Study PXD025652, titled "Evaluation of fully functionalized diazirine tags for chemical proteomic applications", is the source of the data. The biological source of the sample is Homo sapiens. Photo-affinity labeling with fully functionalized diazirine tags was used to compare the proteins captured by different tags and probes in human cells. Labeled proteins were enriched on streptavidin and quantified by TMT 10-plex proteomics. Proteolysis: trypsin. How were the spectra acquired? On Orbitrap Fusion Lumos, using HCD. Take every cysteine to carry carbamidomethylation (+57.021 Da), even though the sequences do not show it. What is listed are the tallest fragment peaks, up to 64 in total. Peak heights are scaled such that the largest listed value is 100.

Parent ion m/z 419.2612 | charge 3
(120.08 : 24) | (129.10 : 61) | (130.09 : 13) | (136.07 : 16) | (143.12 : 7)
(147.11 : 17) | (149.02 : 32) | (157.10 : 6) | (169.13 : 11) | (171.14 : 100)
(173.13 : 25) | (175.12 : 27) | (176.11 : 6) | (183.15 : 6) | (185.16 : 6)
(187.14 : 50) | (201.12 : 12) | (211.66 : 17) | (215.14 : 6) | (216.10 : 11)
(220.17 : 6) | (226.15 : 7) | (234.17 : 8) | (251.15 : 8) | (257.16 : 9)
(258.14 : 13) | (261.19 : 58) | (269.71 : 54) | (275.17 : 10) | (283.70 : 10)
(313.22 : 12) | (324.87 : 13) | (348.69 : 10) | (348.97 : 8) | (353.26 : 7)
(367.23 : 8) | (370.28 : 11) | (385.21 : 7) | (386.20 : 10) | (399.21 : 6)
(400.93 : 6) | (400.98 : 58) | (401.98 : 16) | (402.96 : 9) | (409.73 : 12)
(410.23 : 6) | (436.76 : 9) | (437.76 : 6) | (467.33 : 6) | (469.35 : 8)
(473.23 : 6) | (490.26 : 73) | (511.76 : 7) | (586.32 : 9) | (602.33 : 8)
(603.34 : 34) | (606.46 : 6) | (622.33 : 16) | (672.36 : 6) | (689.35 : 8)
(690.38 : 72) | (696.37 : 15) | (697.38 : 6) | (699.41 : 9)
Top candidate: KKLPVSLSQQK 99%
Elemental formula: C56H102N16O16
Theoretical neutral mass: 1254.7660 Da
Error: -3.3 ppm
Intensity explained: 33%
Backbone bonds with an ion: 8 of 10
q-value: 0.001
Species: Homo sapiens
Observed mass: 1254.762 Da
Annotated peaks: 490.26: y4; 690.38: y6; 129.10: b2++; 603.34: y5; 147.11: y1; 258.14: y2-NH3; 130.09: y1-NH3; 370.28: b3; 275.17: y2; 283.70: b5++; 386.20: y3-NH3; 586.32: y5-NH3; 257.16: y2-H2O; 234.17: b4++; 353.26: b3-NH3; 385.21: y3-H2O; 672.36: y6-H2O; 467.33: b4; 473.23: y4-NH3